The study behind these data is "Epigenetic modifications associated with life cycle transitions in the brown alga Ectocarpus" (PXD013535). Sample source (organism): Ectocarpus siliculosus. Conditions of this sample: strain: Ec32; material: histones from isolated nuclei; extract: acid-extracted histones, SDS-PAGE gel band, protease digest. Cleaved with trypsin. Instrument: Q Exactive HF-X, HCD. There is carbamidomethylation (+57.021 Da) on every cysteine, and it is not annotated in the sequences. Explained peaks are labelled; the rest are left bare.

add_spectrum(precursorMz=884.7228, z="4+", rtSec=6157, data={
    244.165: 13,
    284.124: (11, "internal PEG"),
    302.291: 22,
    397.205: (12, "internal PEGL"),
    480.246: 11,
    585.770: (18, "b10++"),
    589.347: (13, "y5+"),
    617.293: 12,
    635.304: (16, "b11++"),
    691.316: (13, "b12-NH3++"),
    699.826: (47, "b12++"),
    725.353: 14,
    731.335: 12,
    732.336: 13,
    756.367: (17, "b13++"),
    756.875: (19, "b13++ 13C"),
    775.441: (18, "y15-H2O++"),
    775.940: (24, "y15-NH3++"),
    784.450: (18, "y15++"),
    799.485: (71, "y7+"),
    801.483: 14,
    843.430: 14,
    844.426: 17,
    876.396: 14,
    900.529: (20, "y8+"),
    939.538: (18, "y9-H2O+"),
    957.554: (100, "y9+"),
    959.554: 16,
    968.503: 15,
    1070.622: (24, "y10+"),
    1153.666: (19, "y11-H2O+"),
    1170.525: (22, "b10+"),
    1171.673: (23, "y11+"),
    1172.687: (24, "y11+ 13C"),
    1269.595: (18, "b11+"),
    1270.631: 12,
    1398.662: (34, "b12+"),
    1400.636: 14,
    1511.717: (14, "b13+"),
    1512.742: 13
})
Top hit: ITTPRNEDDQVEILSGLSPEGLTLGTPIAMLVR
Confidence: fairly high
PTMs: none
Formula: C153H259N41O52S
Calculated mass: 3534.8603 Da
Precursor mass error: +0.5 ppm
Bonds covered: 11 of 32
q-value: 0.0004
Protein's organism: Ectocarpus siliculosus